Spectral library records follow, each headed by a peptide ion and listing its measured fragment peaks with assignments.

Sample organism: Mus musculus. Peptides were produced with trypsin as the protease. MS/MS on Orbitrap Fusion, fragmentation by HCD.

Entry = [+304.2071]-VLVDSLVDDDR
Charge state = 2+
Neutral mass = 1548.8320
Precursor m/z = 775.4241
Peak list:
102.056	7.96
110.072	16.74
120.081	15.65
158.093	15.57 y1-NH3
159.093	6.28
169.098	6.74
173.493	36.73
173.503	87.54
175.120	71.40 y1
187.108	6.22
194.424	6.30
213.160	6.23
230.171	17.20
233.180	11.04
234.859	7.73
243.134	7.47
273.121	9.48 y2-NH3
276.749	6.56
279.226	7.27
290.148	100.00 y2
305.217	31.60 tag ion
376.291	21.68 a1
388.291	11.96
404.286	45.16 b1
405.176	44.77 y3
450.324	9.77
451.324	43.74
476.862	7.44
476.978	9.65
477.024	12.02
477.058	10.14
478.281	9.15
508.345	7.38
517.370	15.26 b2
531.665	7.85
548.376	12.25
564.410	10.46
572.109	7.69
616.437	14.87 b3
626.103	7.77
666.928	8.15
670.345	13.42
684.419	11.16
731.465	17.19 b4
743.912	10.69
818.500	18.11 b5
819.390	62.01 y7
828.474	9.43
979.911	8.51
1015.506	10.99
1034.484	8.47
1040.276	8.83
1075.617	8.73
1146.569	13.65 y10
1147.573	27.16
1189.635	8.41
1197.372	10.02
1223.621	7.27
1372.699	11.90
1375.702	10.45
1388.705	28.92
1389.713	51.58
1393.721	34.93
1394.724	35.80
Confidence: 0.99

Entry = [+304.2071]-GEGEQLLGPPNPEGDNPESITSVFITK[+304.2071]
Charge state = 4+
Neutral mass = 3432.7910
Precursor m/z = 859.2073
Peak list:
101.071	6.25 immonium Q
120.081	15.77 immonium F
155.082	8.15 int(GP)
173.502	55.52
186.087	5.96
211.145	6.02
227.103	11.14 int(PE)
230.171	6.68
233.166	7.48
233.180	5.80
284.161	5.69
296.125	13.67 int(PES-H2O)
305.216	13.15 tag ion
309.157	21.20 int(PPN)
314.135	11.30 int(PES)
339.176	8.38
347.689	5.91
355.161	5.99
366.178	9.10 int(GPPN)
403.206	19.21
451.322	84.96 y1
459.749	16.63
477.389	6.15
491.280	12.51 b2
513.197	7.45 int(PEGDN)
517.367	9.94
548.304	13.00 b3
550.223	7.55
550.391	6.29
552.370	100.00 y2
558.735	9.94
565.371	6.95
583.367	7.62
588.409	6.41
592.272	6.04 int(PPNPEG)
665.454	42.58 y3
677.345	27.71 b4
702.452	7.20
707.302	8.13
739.295	5.73
745.379	7.15
777.406	8.54 a5
801.921	21.11
805.404	88.92 b5
812.522	61.52 y4
815.533	11.51
821.343	20.14
889.523	5.44
890.494	9.08 a6
894.523	7.21
911.592	11.13 y5
917.586	7.94
918.488	68.55 b6
918.583	8.31
998.618	8.56 y6
1019.544	7.17 y16++
1031.572	59.86 b7
1084.589	7.76
1088.593	81.49 b8
1099.676	8.56 y7
1116.464	8.21
1173.623	6.00 y19++
1289.781	5.52
1431.872	5.55
Confidence: 0.99

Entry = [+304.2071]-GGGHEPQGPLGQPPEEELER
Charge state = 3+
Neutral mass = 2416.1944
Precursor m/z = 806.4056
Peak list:
110.071	26.93 immonium H
115.087	7.86
140.854	7.39
149.525	9.74
149.534	12.10
149.543	18.58
149.552	30.44
149.563	72.90
149.573	42.43
149.583	25.56
149.592	9.05
149.601	10.34
149.610	8.44
173.500	22.68
175.119	17.59 y1
189.376	8.39
196.884	7.78
226.119	14.84
230.172	13.05
231.102	7.53
278.016	7.67
283.141	15.16 int(PQG)
293.176	16.70
305.216	7.68 tag ion
306.958	7.94
307.175	16.85 b4++
346.968	7.96
356.275	8.39
359.780	7.33
371.695	41.14 b5++
420.222	20.42 b6++
451.321	10.21
457.795	8.64
463.966	8.63
470.255	11.52
476.283	18.93 b3
484.249	12.63 b7++
499.743	11.47 y8++
503.759	9.89 b8-H2O++
512.763	19.29 b8++
513.314	9.39
547.347	11.73
585.344	16.41 a4
613.341	26.12 b4
638.865	10.32
646.414	13.71
646.847	10.19
654.854	9.66
675.331	11.41 y5
685.829	8.69
714.388	20.24 a5
731.423	9.22
742.384	58.54 b5
742.929	17.79
774.921	26.32
838.913	9.71
901.424	14.25 y7
998.481	100.00 y8
1183.559	21.13 y10
1394.701	11.66
1446.786	9.18
1451.746	17.74
1608.022	10.30
1870.810	11.38
Confidence: 0.99

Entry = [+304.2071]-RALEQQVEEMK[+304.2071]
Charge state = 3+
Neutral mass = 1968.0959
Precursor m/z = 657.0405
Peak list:
101.071	14.58 immonium Q
110.071	33.91
120.081	15.05
136.076	20.23
173.495	82.71
173.505	45.17
175.119	28.71
179.049	17.30
230.171	35.77
233.181	13.16
274.188	90.62
276.102	16.09
305.216	26.83 tag ion
323.225	18.49 b3++
387.743	14.15 b4++
388.289	15.22
417.165	12.98
432.202	14.90
451.322	89.60 y1
451.774	18.80 b5++
501.806	54.49
502.299	17.07
515.804	95.80 b6++
532.345	15.88
551.340	27.51
565.339	26.59 b7++
582.362	42.43 y2
628.412	19.12 b3-NH3
629.859	50.00 b8++
646.387	17.80
647.387	18.08
651.039	19.37 precursor-H2O+++
680.380	12.59
694.382	52.05 b9++
711.404	39.14 y3
757.454	19.62 b4-NH3
774.483	23.79 b4
822.438	14.25 y4-H2O
832.946	25.15
840.447	42.92 y4
870.468	16.89
895.977	14.77
903.994	36.25
904.490	100.00
906.493	55.96
907.498	71.44
938.500	13.07
939.521	22.36 y5
1002.611	14.42 a6
1030.599	22.67 b6
1039.514	16.39
1101.679	18.37 a7
1129.666	17.13 b7
1156.575	13.04
1157.584	17.42
1258.715	17.65 b8
1359.759	18.04 a9
1387.749	24.74 b9
1644.846	14.93
1646.830	27.25
1648.829	24.34
1652.842	16.46
1654.858	18.74
1658.873	33.94
Confidence: 0.99

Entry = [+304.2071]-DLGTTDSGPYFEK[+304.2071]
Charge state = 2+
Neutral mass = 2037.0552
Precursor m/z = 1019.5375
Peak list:
102.303	5.95
105.975	6.08
107.533	5.33
120.081	7.48 immonium F
138.055	15.55
149.726	7.01
163.060	8.96
163.458	7.41
173.494	90.94
173.504	100.00
200.226	10.72
204.087	13.44
230.170	35.37
233.182	11.31
244.092	8.38
271.997	12.62
302.397	9.81
305.216	34.15 tag ion
318.748	8.98
329.502	8.62
388.286	10.44
389.183	10.10
420.243	60.97 b1
451.323	67.07 y1
452.285	13.04
476.782	11.43
476.832	17.62
476.869	20.92
516.540	10.33
533.329	17.58 b2
580.364	27.56 y2
623.104	12.74
656.872	9.78
707.882	10.79
727.434	30.28 y3
744.389	20.25
744.648	10.43
872.448	36.92
907.474	48.50 b6
974.842	10.28
987.549	44.50 y5
994.497	18.22 b7
1010.535	14.61 precursor-H2O++
1021.431	12.37
1044.568	27.83 y6
1051.523	21.00 b8
1131.603	40.23 y7
1246.640	11.27 y8
1311.640	14.19 b10
1347.672	11.92 y9
1551.938	11.23
1587.742	20.40 b12
1715.828	12.34
1877.921	21.13
1882.964	16.39
Confidence: 0.99

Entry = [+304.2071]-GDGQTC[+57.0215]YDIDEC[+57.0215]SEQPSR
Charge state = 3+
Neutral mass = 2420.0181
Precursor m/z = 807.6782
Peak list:
136.076	37.99 immonium Y
149.514	13.11
149.524	11.13
149.533	15.48
149.543	20.32
149.552	45.21
149.562	100.00
149.573	61.91
149.582	42.38
149.591	17.29
149.601	15.30
149.610	9.13
149.620	9.19
149.628	10.80
149.637	12.32
150.760	9.38
173.501	25.17
174.381	9.68
175.119	21.70 y1
181.825	10.91
194.255	10.69
215.700	12.07
245.077	13.70
250.330	11.60
252.085	13.95
274.936	11.51
294.778	13.93
359.204	89.11 y3
373.195	34.23
381.710	13.78
407.707	15.89
414.129	13.77
439.130	18.96 int(C[+57.0215]YD)
445.121	13.06
477.266	15.70 b2
487.265	22.52 y4
534.287	14.60 b3
543.983	13.93
551.313	16.20
616.745	12.18
634.352	15.69 a4
662.346	52.49 b4
703.336	28.98 y6
711.087	14.94
736.601	13.73
743.899	21.73
744.397	36.52
745.384	19.56 b5-H2O
763.394	32.86 b5
772.774	18.37
775.897	23.88
776.396	62.70
799.442	14.72
851.594	15.91
863.370	35.96 y7
874.963	15.89
992.411	22.27 y8
1107.441	30.13 y9
1108.446	38.79 y9 isotope
1201.512	28.25 b8
1221.516	24.33
1577.087	14.73
1577.307	23.00
1812.636	14.22
Confidence: 0.99